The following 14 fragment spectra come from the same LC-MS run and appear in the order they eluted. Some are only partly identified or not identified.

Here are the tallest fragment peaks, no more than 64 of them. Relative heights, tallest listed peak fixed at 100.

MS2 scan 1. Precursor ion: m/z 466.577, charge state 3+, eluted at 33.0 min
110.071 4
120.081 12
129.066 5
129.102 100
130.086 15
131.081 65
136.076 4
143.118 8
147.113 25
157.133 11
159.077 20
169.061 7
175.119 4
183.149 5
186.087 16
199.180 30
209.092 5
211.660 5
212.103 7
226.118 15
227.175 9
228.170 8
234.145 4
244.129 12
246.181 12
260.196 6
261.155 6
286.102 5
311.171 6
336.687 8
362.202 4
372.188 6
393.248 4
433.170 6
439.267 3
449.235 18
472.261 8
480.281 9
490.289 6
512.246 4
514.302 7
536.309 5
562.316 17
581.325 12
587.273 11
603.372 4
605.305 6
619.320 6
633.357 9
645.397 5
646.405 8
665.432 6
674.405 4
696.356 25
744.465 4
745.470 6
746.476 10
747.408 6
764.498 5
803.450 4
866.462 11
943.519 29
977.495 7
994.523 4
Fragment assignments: 147.113 -> y1 +K | 246.181 -> y2 +V | 393.248 -> y3 +F | 480.281 -> y4 +S | 581.325 -> y5 +T | 696.356 -> y6 +D | 866.462 -> y8 +GI | 994.523 -> y9 +Q | 619.320 -> y11^2 +DK | 159.077 -> b2 +SA | 587.273 -> b6 | 129.102 -> y1-H2O | 130.086 -> y1-NH3 | 228.170 -> y2-H2O | 977.495 -> y9-NH3 | 512.246 -> b5-H2O | 131.081 -> a2 | 372.188 -> DKQ internal | 120.081 -> immonium F
Peptide: SADKQGIDTSFVK isolated at M+2 99%
Formula: C60H98N16O22 | Bond coverage: 10 of 12

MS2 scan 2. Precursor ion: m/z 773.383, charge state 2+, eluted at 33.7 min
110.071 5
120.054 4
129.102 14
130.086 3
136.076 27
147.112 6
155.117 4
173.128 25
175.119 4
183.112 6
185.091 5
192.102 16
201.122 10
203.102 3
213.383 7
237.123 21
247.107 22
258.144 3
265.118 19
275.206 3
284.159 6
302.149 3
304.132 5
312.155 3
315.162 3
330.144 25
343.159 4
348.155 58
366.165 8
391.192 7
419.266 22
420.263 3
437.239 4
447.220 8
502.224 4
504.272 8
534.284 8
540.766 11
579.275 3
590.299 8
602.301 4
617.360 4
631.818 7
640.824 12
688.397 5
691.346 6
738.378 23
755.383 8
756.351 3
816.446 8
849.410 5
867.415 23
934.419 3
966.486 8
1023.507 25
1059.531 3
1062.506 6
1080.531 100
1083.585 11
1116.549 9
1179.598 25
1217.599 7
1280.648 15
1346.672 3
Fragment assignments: 147.112 -> y1 +K | 275.206 -> y2 +K | 419.266 -> y4 +GS | 534.284 -> y5 +D | 738.378 -> y7 +GF | 867.415 -> y8 +E | 966.486 -> y9 +V | 1023.507 -> y10 +G | 1080.531 -> y11 +G | 540.766 -> y11^2 | 1179.598 -> y12 +V | 590.299 -> y12^2 | 1280.648 -> y13 +T | 640.824 -> y13^2 | 691.346 -> y14^2 +T | 265.118 -> b2 +YT | 366.165 -> b3 +T | 579.275 -> b6 +VGG | 129.102 -> y1-H2O | 130.086 -> y1-NH3 | 849.410 -> y8-H2O | 1062.506 -> y11-H2O | 631.818 -> y13-H2O^2 | 247.107 -> b2-H2O | 348.155 -> b3-H2O | 447.220 -> b4-H2O | 237.123 -> a2 | 173.128 -> TV-CO internal | 183.112 -> TV-H2O internal | 185.091 -> TT-H2O internal | 201.122 -> TV internal | 203.102 -> TT internal | 258.144 -> TVG internal | 343.159 -> GGVE internal | 136.076 -> immonium Y
Peptide: YTTVGGVEGFDGSKK isolated at M+1 99%
Formula: C68H105N17O24 | Bond coverage: 12 of 14

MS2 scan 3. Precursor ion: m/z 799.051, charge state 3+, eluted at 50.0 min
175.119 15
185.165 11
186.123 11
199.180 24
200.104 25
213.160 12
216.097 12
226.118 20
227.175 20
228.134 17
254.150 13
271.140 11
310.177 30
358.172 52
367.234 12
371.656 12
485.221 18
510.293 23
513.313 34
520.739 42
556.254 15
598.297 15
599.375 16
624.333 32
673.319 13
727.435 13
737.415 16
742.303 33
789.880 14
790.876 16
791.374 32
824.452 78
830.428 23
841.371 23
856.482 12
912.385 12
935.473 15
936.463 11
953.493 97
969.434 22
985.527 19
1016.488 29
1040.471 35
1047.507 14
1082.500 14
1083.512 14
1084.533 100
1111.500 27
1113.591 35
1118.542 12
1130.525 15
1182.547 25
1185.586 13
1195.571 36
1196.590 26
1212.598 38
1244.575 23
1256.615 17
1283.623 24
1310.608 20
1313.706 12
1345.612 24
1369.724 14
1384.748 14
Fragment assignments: 310.177 -> y2 +YK | 510.293 -> y4 +SL | 624.333 -> y5 +N | 737.415 -> y6 +L | 824.452 -> y7 +S | 953.493 -> y8 +E | 1084.533 -> y9 +M | 1212.598 -> y10 +Q | 1283.623 -> y11 +A | 742.303 -> b6 | 371.656 -> b6^2 | 841.371 -> b7 +V | 969.434 -> b8 +Q | 485.221 -> b8^2 | 1040.471 -> b9 +A | 520.739 -> b9^2 | 1111.500 -> b10 +A | 556.254 -> b10^2 | 1182.547 -> b11 +A | 1310.608 -> b12 +Q | 935.473 -> y8-H2O | 936.463 -> y8-NH3 | 1195.571 -> y10-NH3 | 598.297 -> y10-NH3^2 | 1047.507 -> b10-CH4SO | 1118.542 -> b11-CH4SO | 1083.512 -> a10 | 200.104 -> QA internal | 228.134 -> VQ internal | 271.140 -> QAA internal
Peptide: KYSSEM(+15.99)VQAAAQMESLNSLYK isolated at M+1 99%
Formula: C102H164N26O36S2 | Bond coverage: 13 of 20

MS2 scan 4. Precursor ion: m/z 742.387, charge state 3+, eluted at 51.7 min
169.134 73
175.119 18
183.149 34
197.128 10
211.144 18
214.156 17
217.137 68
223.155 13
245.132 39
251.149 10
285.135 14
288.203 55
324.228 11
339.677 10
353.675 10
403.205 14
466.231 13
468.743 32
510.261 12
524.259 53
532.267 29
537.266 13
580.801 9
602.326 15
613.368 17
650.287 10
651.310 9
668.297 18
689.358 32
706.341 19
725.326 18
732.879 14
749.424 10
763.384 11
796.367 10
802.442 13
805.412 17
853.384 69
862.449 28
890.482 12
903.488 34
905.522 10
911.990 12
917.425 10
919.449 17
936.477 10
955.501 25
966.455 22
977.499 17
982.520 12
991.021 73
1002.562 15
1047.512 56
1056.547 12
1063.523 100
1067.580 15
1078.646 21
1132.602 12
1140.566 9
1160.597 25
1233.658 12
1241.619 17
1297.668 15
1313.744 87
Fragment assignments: 466.231 -> y4 | 537.266 -> y5 +A | 668.297 -> y6 +M | 725.326 -> y7 +G | 796.367 -> y8 +A | 853.384 -> y9 +G | 966.455 -> y10 +L | 1063.523 -> y11 +P | 532.267 -> y11^2 | 285.135 -> b2 +FH | 706.341 -> b7 | 353.675 -> b7^2 | 805.412 -> b8 +V | 403.205 -> b8^2 | 919.449 -> b10 +GG | 1047.512 -> b11 +Q | 524.259 -> b11^2 | 1160.597 -> b12 +I | 580.801 -> b12^2 | 650.287 -> y6-H2O | 1132.602 -> a12 | 324.228 -> IPL internal
Peptide: FHGGHGIVGGQIPLGAGMAFGDK isolated at M+2 90%
Formula: C100H151N29O27S | Bond coverage: 13 of 22

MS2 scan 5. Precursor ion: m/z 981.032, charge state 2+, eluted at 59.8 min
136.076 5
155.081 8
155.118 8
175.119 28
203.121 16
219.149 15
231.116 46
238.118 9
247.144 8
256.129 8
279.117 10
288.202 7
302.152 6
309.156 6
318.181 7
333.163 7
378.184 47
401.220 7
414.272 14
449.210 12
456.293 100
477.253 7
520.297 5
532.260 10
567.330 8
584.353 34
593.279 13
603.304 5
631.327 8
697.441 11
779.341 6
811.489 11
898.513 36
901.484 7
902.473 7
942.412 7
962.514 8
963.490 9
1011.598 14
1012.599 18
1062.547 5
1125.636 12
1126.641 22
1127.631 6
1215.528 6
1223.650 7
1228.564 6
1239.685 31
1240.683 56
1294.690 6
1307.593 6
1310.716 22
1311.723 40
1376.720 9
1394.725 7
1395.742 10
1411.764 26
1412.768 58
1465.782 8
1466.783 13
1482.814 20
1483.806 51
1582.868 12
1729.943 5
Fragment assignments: 175.119 -> y1 +R | 288.202 -> y2 +L | 456.293 -> y4 +PA | 584.353 -> y5 +Q | 697.441 -> y6 +I | 898.513 -> y8 +SN | 1011.598 -> y9 +L | 1125.636 -> y10 +N | 1239.685 -> y11 +N | 1310.716 -> y12 +A | 1411.764 -> y13 +T | 1482.814 -> y14 +A | 231.116 -> b2 +VM | 378.184 -> b3 +F | 477.253 -> b4 +V | 567.330 -> y5-NH3 | 1394.725 -> y13-NH3 | 1465.782 -> y14-NH3 | 631.327 -> b6-H2O | 203.121 -> a2 | 219.149 -> FV-CO internal | 247.144 -> FV internal | 279.117 -> MF internal | 318.181 -> FVA internal | 1012.599 -> y9 iso1 | 1126.641 -> y10 iso1 | 1240.683 -> y11 iso1 | 1311.723 -> y12 iso1 | 1412.768 -> y13 iso1 | 1466.783 -> y14-NH3 iso1 | 1483.806 -> y14 iso1
Peptide: VMFVATANNLSNIQPALR isolated at M+2 80% or VMFVATAN(+0.98)NLSNIQPALR isolated at M+1 20%
A deamidated peptide is hard to tell from a heavier isotope of the unmodified one.

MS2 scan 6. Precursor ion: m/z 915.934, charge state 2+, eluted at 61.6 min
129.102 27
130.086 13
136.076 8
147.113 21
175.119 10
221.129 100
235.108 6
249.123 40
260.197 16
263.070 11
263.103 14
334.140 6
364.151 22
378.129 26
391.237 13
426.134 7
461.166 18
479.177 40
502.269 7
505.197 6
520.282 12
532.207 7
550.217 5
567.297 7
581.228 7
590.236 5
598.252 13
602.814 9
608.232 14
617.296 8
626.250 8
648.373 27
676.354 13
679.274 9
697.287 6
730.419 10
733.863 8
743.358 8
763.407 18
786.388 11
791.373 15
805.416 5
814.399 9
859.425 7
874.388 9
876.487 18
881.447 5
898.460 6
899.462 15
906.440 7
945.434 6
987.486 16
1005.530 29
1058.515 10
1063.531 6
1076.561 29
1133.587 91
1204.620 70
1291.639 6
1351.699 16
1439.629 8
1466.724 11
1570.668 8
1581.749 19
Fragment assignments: 147.113 -> y1 +K | 260.197 -> y2 +L | 391.237 -> y3 +M | 520.282 -> y4 +E | 648.373 -> y5 +K | 763.407 -> y6 +D | 876.487 -> y7 +I | 1005.530 -> y8 +E | 1076.561 -> y9 +A | 1133.587 -> y10 +G | 567.297 -> y10^2 | 1204.620 -> y11 +A | 602.814 -> y11^2 | 1351.699 -> y12 +F | 676.354 -> y12^2 | 1466.724 -> y13 +D | 733.863 -> y13^2 | 1581.749 -> y14 +D | 791.373 -> y14^2 | 249.123 -> b2 +TF | 364.151 -> b3 +D | 479.177 -> b4 +D | 626.250 -> b5 +F | 697.287 -> b6 +A | 1439.629 -> b13 | 1570.668 -> b14 +M | 129.102 -> y1-H2O | 130.086 -> y1-NH3 | 502.269 -> y4-H2O | 461.166 -> b4-H2O | 608.232 -> b5-H2O | 679.274 -> b6-H2O | 221.129 -> a2 | 598.252 -> a5 | 906.440 -> parent-H2O^2 | 235.108 -> FD-CO internal | 263.103 -> FD internal | 334.140 -> DFA internal | 378.129 -> FDD internal
Peptide: TFDDFAGAEIDKEMLK isolated at M+1 99%
Formula: C81H124N18O28S | Bond coverage: 14 of 15

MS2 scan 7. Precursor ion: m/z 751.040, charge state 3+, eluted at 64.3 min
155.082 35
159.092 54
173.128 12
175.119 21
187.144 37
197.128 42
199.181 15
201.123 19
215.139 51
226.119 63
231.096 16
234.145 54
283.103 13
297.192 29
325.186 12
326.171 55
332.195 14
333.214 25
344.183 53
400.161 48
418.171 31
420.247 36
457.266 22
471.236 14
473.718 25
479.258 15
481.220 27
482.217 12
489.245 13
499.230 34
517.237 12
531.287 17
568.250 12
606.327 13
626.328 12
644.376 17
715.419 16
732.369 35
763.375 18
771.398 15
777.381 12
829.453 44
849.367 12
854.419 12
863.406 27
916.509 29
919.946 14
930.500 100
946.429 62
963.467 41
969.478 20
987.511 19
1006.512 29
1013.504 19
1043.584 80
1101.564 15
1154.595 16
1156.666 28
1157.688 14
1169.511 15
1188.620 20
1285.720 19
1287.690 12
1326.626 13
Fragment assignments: 332.195 -> y4 | 479.258 -> y5 +F | 626.328 -> y6 +F | 969.478 -> y9 +DDI | 1154.595 -> y11 +GK | 1326.626 -> y13 +GD | 777.381 -> y15^2 +LN | 863.406 -> y17^2 +GD | 919.946 -> y18^2 +I | 963.467 -> y19^2 +S | 155.082 -> b2 +GP | 226.119 -> b3 +A | 325.186 -> b4 +V | 201.123 -> y2-NH3 | 297.192 -> a4
Peptide: GPAVSIGDLNGDGKDDIFFGGAK isolated at M+1 99%
Formula: C99H152N26O34 | Bond coverage: 12 of 22

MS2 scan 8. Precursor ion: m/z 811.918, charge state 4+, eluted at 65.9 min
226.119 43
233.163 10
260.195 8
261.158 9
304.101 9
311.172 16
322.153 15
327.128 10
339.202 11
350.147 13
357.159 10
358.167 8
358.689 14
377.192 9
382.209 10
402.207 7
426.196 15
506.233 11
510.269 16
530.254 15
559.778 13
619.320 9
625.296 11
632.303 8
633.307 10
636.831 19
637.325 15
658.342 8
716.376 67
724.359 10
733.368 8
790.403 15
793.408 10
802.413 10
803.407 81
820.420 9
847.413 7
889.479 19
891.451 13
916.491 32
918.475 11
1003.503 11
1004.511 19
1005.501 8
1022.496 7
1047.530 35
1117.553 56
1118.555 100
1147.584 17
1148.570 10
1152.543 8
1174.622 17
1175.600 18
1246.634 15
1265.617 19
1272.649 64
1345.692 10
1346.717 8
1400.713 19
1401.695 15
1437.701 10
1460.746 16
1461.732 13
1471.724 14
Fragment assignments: 377.192 -> y3 +MAR | 506.233 -> y4 +E | 619.320 -> y5 +L | 716.376 -> y6 +P | 358.689 -> y6^2 | 803.407 -> y7 +S | 402.207 -> y7^2 | 916.491 -> y8 +L | 1047.530 -> y9 +M | 1175.600 -> y10 +Q | 1272.649 -> y11 +P | 636.831 -> y11^2 | 1400.713 -> y13 +GA | 1471.724 -> y14 +A | 891.451 -> y17^2 +PNV | 790.403 -> b7 | 889.479 -> b8 +V | 1147.584 -> b11 +NSG | 1246.634 -> b12 +V | 1345.692 -> b13 +V | 1460.746 -> b14 +D | 226.119 -> PQ internal | 311.172 -> PNV internal | 327.128 -> DPN internal | 357.159 -> PQM internal | 382.209 -> PNVA internal | 426.196 -> VDPN internal | 510.269 -> PNVAGA internal
Peptide: KTTMTLNVNSGVVDPNVAGAPQMLSPLEMAR isolated at M+3 95%
Formula: C137H233N39O45S3 | Bond coverage: 17 of 30

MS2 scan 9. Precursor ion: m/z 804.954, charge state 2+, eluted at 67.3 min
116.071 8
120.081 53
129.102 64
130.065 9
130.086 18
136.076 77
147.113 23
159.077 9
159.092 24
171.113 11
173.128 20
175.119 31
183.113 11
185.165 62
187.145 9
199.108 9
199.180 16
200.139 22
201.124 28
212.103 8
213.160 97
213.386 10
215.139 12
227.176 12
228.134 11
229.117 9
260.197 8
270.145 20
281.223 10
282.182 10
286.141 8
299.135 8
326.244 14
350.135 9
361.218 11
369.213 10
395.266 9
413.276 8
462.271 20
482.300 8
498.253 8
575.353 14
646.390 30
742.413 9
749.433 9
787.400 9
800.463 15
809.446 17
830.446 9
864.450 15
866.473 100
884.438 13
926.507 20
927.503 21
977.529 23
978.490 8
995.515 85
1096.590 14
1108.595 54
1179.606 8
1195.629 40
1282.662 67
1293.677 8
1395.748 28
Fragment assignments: 175.119 -> y1 +R | 361.218 -> y3 +SV | 462.271 -> y4 +T | 575.353 -> y5 +I | 646.390 -> y6 +A | 809.446 -> y7 +Y | 866.473 -> y8 +G | 995.515 -> y9 +E | 1108.595 -> y10 +L | 1195.629 -> y11 +S | 1282.662 -> y12 +S | 1395.748 -> y13 +L | 213.160 -> b2 +VL | 326.244 -> b3 +L | 413.276 -> b4 +S | 978.490 -> y9-NH3 | 395.266 -> b4-H2O | 482.300 -> b5-H2O | 185.165 -> a2 | 173.128 -> LS-CO internal | 183.113 -> LS-H2O internal | 187.145 -> IT-CO internal | 199.180 -> LL-CO internal | 201.124 -> LS internal | 215.139 -> IT internal | 227.176 -> LL internal | 350.135 -> EGY internal | 136.076 -> immonium Y
Peptide: VLLSSLEGYAITSVR isolated at M+1 99%
Formula: C72H122N18O23 | Bond coverage: 12 of 14

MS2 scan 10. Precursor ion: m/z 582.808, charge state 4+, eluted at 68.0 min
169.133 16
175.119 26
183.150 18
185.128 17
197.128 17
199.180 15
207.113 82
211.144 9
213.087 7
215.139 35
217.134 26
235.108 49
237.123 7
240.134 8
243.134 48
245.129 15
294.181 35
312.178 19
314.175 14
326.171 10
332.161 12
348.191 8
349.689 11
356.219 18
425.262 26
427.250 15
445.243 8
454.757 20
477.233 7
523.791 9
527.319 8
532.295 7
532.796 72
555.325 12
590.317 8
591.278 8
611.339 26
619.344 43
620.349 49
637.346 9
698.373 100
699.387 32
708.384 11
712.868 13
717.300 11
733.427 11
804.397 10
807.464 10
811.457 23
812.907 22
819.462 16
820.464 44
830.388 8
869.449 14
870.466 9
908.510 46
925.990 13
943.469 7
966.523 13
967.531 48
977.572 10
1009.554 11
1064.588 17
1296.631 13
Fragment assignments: 175.119 -> y1 +R | 312.178 -> y2 +H | 425.262 -> y3 +L | 611.339 -> y4 +W | 698.373 -> y5 +S | 349.689 -> y5^2 | 811.457 -> y6 +I | 908.510 -> y7 +P | 454.757 -> y7^2 | 1009.554 -> y8 +T | 1296.631 -> y11 +GDD | 712.868 -> y12^2 +K | 812.907 -> y14^2 +AE | 869.449 -> y15^2 +I | 925.990 -> y16^2 +L | 235.108 -> b2 +YA | 348.191 -> b3 +L | 477.233 -> b4 +E | 590.317 -> b5 +L | 804.397 -> y14-NH3^2 | 943.469 -> b17-NH3^2 | 207.113 -> a2 | 183.150 -> PI-CO internal | 185.128 -> AL internal | 211.144 -> PI internal | 215.139 -> LE-CO internal | 243.134 -> LE internal | 356.219 -> LEL internal
Peptide: YALELIAEKGDDTPISWLHR isolated at M+1 99%
Formula: C106H163N27O32 | Bond coverage: 15 of 19

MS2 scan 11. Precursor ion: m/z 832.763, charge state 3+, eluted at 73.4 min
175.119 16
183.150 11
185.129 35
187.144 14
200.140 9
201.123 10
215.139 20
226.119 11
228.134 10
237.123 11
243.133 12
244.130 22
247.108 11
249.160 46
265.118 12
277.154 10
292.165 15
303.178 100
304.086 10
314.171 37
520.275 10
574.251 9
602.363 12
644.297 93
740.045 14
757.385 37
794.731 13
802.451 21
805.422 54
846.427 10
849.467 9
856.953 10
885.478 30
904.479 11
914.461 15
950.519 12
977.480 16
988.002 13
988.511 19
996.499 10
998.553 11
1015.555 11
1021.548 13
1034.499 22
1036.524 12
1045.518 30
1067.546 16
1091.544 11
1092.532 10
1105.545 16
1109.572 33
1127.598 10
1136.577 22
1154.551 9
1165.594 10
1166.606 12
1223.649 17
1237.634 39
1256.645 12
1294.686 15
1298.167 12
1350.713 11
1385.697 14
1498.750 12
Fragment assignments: 175.119 -> y1 +R | 303.178 -> y2 +Q | 644.297 -> y5 +PED | 757.385 -> y6 +L | 885.478 -> y7 +K | 998.553 -> y8 +L | 1127.598 -> y9 +E | 1256.645 -> y10 +E | 1385.697 -> y11 +E | 1498.750 -> y12 +I | 856.953 -> y14^2 +TL | 914.461 -> y15^2 +D | 988.002 -> y16^2 +F | 1045.518 -> y17^2 +D | 740.045 -> y18^3 +K | 277.154 -> b2 +IY | 520.275 -> b4 +KD | 996.499 -> b8 | 1109.572 -> b9 +I | 265.118 -> y4-H2O^2 | 1036.524 -> y17-H2O^2 | 249.160 -> a2 | 187.144 -> TL-CO internal | 215.139 -> TL internal | 243.133 -> IE internal | 244.130 -> KD internal | 292.165 -> YK internal | 988.511 -> y16^2 iso1
Peptide: IYKDFDTLIEEELKLPEDQR isolated at M+2 99%
Formula: C112H176N26O38 | Bond coverage: 15 of 19

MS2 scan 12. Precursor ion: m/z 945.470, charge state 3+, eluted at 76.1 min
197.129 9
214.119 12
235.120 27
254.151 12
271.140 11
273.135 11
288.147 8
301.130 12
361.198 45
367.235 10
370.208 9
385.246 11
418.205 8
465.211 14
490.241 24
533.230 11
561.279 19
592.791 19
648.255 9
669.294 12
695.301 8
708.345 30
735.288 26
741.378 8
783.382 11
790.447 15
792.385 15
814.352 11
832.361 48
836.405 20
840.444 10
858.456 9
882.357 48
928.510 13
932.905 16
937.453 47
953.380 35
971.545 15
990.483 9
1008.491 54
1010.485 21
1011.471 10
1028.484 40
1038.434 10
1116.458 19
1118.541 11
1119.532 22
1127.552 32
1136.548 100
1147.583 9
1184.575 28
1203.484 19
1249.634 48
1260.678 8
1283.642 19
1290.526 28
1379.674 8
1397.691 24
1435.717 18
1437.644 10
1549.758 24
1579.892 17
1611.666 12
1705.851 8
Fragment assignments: 361.198 -> y2 +WR | 490.241 -> y3 +E | 561.279 -> y4 +A | 708.345 -> y5 +F | 836.405 -> y6 +Q | 937.453 -> y7 +T | 1008.491 -> y8 +A | 1136.548 -> y9 +Q | 1249.634 -> y10 +I | 1435.717 -> y11 +W | 1549.758 -> y12 +N | 1705.851 -> y14 +GV | 235.120 -> b2 +HP | 669.294 -> b6 | 832.361 -> b7 +Y | 465.211 -> b8^2 +P | 1028.484 -> b9 +V | 1127.552 -> b10 +V | 1184.575 -> b11 +G | 592.791 -> b11^2 | 1283.642 -> b12 +V | 1397.691 -> b13 +N | 792.385 -> b14^2 +W | 990.483 -> y8-H2O | 1118.541 -> y9-H2O | 1119.532 -> y9-NH3 | 288.147 -> b3-H2O | 814.352 -> b7-H2O | 1379.674 -> b13-H2O | 783.382 -> b14-H2O^2 | 197.129 -> PV internal | 214.119 -> VN internal | 271.140 -> GVN internal | 273.135 -> NW-CO internal | 301.130 -> NW internal | 370.208 -> VGVN internal | 695.301 -> PAYAEY internal
Peptide: HPAYAEYPVVGVNWIQATQFAEWR isolated at M+2 99%
Formula: C134H186N34O35 | Bond coverage: 18 of 23

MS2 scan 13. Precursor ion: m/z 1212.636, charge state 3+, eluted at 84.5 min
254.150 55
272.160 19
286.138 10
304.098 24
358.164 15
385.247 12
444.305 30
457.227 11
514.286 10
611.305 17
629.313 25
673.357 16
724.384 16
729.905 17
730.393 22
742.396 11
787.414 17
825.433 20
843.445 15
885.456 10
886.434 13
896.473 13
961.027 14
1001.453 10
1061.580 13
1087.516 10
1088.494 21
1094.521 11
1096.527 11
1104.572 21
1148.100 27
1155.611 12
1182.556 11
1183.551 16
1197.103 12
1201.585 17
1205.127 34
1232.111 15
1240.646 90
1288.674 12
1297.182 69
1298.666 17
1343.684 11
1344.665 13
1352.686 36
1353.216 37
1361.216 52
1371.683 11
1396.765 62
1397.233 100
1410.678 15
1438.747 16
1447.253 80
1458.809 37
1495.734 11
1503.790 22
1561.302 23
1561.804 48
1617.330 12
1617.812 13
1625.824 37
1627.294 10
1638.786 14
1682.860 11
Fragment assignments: 444.305 -> y3 +LRR | 673.357 -> y13^2 | 1458.809 -> y14 +I | 729.905 -> y14^2 | 787.414 -> y15^2 +D | 961.027 -> y18^2 +YLA | 1104.572 -> y21^2 +SSI | 1148.100 -> y22^2 +S | 1205.127 -> y23^2 +N | 1240.646 -> y24^2 +A | 1297.182 -> y25^2 +L | 1361.216 -> y26^2 +Q | 1447.253 -> y28^2 +TA | 1503.790 -> y29^2 +L | 1561.302 -> y30^2 +D | 1625.824 -> y31^2 +E | 272.160 -> b3 +ATV | 385.247 -> b4 +I | 514.286 -> b5 +E | 629.313 -> b6 +D | 742.396 -> b7 +L | 843.445 -> b8 +T | 1155.611 -> b11 +AQL | 730.393 -> y6-NH3 | 1232.111 -> y24-NH3^2 | 1288.674 -> y25-NH3^2 | 1352.686 -> y26-NH3^2 | 1438.747 -> y28-NH3^2 | 1617.330 -> y31-NH3^2 | 254.150 -> b3-H2O | 611.305 -> b6-H2O | 724.384 -> b7-H2O | 825.433 -> b8-H2O | 896.473 -> b9-H2O | 358.164 -> IED internal | 457.227 -> VIED internal | 1561.804 -> y30^2 iso1
Peptide: ATVIEDLTAQLANSSSIYLADISGLNAGVTSDLRR isolated at M+1 99%
Formula: C155H260N44O56 | Bond coverage: 17 of 34

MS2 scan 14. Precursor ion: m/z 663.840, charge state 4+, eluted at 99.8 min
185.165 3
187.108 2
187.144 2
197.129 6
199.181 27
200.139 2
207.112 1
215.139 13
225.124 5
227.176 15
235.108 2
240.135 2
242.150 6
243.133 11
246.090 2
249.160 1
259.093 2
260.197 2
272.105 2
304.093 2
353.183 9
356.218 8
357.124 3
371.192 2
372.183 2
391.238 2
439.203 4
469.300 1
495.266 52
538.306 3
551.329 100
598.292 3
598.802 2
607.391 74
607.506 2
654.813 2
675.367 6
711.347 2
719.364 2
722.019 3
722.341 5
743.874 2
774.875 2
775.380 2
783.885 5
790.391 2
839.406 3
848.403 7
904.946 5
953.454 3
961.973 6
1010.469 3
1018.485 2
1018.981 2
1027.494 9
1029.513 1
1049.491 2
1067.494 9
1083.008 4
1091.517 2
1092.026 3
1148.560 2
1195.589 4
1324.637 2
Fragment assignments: 260.197 -> y2 +LK | 391.238 -> y3 +M | 538.306 -> y4 +F | 675.367 -> y5 +H | 790.391 -> y6 +D | 953.454 -> y7 +Y | 1010.469 -> y8 +G | 1067.494 -> y9 +G | 1195.589 -> y10 +K | 598.292 -> y10^2 | 1324.637 -> y11 +E | 719.364 -> y12^2 +I | 783.885 -> y13^2 +E | 848.403 -> y14^2 +E | 904.946 -> y15^2 +L | 961.973 -> y16^2 +N | 1027.494 -> y17^2 +M | 1091.517 -> y18^2 +Q | 227.176 -> b2 +IL | 356.218 -> b3 +E | 469.300 -> b4 +L | 1049.491 -> y9-H2O | 774.875 -> y13-H2O^2 | 775.380 -> y13-NH3^2 | 839.406 -> y14-H2O^2 | 1018.485 -> y17-H2O^2 | 1018.981 -> y17-NH3^2 | 1083.008 -> y18-NH3^2 | 199.181 -> a2 | 353.183 -> ELQ-H2O internal | 371.192 -> ELQ internal | 1092.026 -> y18^2 iso1
Peptide: ILELQMNLEEIEKGGYDHFMLK isolated at M+2 99%
Formula: C119H188N28O36S2 | Bond coverage: 19 of 21

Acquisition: The sample material stems from Maribacter sp. MAR_2009_72. The sample: strain: MAR_2009_72 (DSM 29384); material: cells; medium: HaHa_100V with 0.3 g/L casamino acids; treatment: galactose; dose: 2 g/L; time: harvest at OD600 0.25. Proteolysis: trypsin. The instrument was Q Exactive HF, and the fragmentation method was HCD.